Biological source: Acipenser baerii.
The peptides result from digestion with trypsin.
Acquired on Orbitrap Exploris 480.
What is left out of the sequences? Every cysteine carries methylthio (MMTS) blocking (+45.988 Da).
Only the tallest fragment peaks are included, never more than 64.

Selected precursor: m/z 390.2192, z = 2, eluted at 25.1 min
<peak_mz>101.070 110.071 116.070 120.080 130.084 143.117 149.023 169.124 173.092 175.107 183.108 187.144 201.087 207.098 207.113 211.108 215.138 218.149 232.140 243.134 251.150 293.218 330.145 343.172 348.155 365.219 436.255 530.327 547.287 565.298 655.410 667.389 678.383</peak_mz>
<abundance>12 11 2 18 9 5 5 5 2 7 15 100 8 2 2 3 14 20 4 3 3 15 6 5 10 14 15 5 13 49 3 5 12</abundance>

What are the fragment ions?
218.149 is y2+ +AK | 365.219 is y3+ +F | 436.255 is y4+ +A | 565.298 is y5+ +E | 678.383 is y6+ +L | 215.138 is b2+ +TL | 130.084 is y1-NH3+ | 547.287 is y5-H2O+ | 187.144 is a2+ | 173.092 is internal EA-CO | 201.087 is internal EA | 243.134 is internal LE | 330.145 is internal EAF-H2O | 348.155 is internal EAF | 120.080 is imm(F)

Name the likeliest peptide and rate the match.
1. TLEAFAK (0.99)

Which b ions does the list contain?
b2.